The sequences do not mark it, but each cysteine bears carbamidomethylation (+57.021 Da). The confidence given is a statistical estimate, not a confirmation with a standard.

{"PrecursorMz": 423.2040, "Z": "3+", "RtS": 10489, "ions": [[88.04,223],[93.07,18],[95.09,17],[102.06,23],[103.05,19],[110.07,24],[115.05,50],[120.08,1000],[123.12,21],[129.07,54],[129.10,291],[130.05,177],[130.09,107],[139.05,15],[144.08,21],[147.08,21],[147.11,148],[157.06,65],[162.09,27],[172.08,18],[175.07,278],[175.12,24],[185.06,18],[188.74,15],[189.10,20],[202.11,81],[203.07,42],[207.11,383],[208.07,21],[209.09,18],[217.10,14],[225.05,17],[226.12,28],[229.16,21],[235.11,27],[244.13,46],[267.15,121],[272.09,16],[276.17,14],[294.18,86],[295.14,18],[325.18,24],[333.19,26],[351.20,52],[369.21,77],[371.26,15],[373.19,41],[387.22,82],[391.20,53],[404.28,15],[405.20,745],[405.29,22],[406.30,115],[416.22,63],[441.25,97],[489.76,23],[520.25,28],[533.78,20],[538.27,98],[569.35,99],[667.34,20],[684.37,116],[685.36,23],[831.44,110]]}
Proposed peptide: DSSFFDKFFK
Reliability: 0.99
Formula: C62H82N12O17
Error: -1.5 ppm
From protein: Breast carcinoma-amplified sequence 1 (BCAS1, O75363)
Protein positions: 190-199
Observed mass: 1266.590 Da
Fragment annotation: 88.04 [a1], 120.08 [Imm-F], 129.10 [y1-H2O], 130.09 [y1-NH3], 147.11 [y1], 175.07 [a2], 185.06 [b2-H2O], 203.07 [b2], 207.11 [int(SF-CO)], 217.10 [int(SF-H2O)], 235.11 [int(SF)], 244.13 [int(DK)], 267.15 [int(FF-CO)], 272.09 [b3-H2O], 276.17 [y2-H2O], 294.18 [y2], 295.14 [int(FF)], 391.20 [int(FDK)], 416.22 [y6²⁺], 441.25 [y3], 489.76 [y7²⁺], 538.27 [int(FFDK)], 569.35 [y4], 667.34 [y5-NH3], 684.37 [y5], 831.44 [y6]

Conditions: The material is from Homo sapiens. Sample details: material: colon mucosa biopsy (sigmoid); clinical group: ulcerative colitis (non-inflamed tissue); method: nanoLC C18, Q Exactive Plus, positive DDA, label-free. Proteolysis was carried out with trypsin. MS/MS fragmentation: HCD.